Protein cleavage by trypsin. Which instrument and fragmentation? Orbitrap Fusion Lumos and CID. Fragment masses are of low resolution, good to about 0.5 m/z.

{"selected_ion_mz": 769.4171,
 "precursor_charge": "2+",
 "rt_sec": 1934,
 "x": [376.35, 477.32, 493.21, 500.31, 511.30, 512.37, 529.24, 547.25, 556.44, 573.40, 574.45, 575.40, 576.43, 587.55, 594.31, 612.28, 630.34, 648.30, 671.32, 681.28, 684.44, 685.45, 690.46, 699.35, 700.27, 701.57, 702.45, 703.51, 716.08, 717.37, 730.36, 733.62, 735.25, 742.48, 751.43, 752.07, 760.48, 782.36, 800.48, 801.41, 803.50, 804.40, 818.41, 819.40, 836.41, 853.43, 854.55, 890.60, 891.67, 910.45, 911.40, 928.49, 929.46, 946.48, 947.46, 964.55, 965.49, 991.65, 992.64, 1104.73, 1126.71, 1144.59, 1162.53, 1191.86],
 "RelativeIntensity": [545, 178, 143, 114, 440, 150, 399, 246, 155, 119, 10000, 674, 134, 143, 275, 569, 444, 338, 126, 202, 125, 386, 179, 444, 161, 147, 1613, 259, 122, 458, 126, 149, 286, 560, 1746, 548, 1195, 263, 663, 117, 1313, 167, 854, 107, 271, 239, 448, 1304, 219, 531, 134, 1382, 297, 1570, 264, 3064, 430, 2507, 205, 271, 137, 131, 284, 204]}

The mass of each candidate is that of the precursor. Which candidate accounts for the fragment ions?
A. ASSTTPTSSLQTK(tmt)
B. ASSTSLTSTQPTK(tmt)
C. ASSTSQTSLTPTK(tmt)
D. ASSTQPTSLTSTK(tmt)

Select B (ASSTSLTSTQPTK(tmt)).

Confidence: 0.99
Peak assignments: y1 at 376.35 | b6-18 at 529.24 | b6 at 547.25 | y3 at 574.45 | y3 iso1 at 575.40 | b7-18 at 630.34 | b7 at 648.30 | y4-17 at 685.45 | y4 at 702.45 | y4 iso1 at 703.51 | b8-18 at 717.37 | precursor-18^2 at 760.48 | y5 at 803.50 | y5 iso1 at 804.40 | b9-18 at 818.41 | b9-18 iso1 at 819.40 | b9 at 836.41 | y6 at 890.60 | y6 iso1 at 891.67 | b10-18 at 946.48 | b10 at 964.55 | b10 iso1 at 965.49 | y7 at 991.65 | y7 iso1 at 992.64 | y8 at 1104.73 | b12 at 1162.53 | y9 at 1191.86